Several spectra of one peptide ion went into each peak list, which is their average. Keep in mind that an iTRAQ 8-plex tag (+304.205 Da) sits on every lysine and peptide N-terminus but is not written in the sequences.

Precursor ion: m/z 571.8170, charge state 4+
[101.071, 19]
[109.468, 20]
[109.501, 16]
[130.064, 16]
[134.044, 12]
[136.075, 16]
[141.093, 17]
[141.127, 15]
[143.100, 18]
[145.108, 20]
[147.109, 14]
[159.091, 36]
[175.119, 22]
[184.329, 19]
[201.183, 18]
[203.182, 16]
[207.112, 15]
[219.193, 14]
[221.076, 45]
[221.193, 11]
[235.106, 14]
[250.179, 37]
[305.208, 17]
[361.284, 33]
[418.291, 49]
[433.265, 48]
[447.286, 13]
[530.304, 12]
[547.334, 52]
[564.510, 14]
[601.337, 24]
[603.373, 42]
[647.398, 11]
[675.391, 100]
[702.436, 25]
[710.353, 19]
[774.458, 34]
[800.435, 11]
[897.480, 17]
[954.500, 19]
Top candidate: QIGVIGWGSQGPAQAQNLR
Reliability: firm, 99%
PTMs: only the fixed ones
Calculated mass: 2283.2391 Da
Backbone bonds with an ion: 9 of 18
From protein: Ketol-acid reductoisomerase, chloroplastic (At3g58610, Q05758)
Protein positions: 121-139
Labelled peaks: imm(Q) 101.071 | imm(W) 159.091 | y1 175.119 | cleaved tag 305.208 | b1 433.265 | y4 530.304 | y5 601.337 | b3 603.373 | b4 702.436 | y7 800.435 | y8 897.480 | y9 954.500

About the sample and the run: Source organism: Arabidopsis thaliana. How were the ions fragmented? By HCD.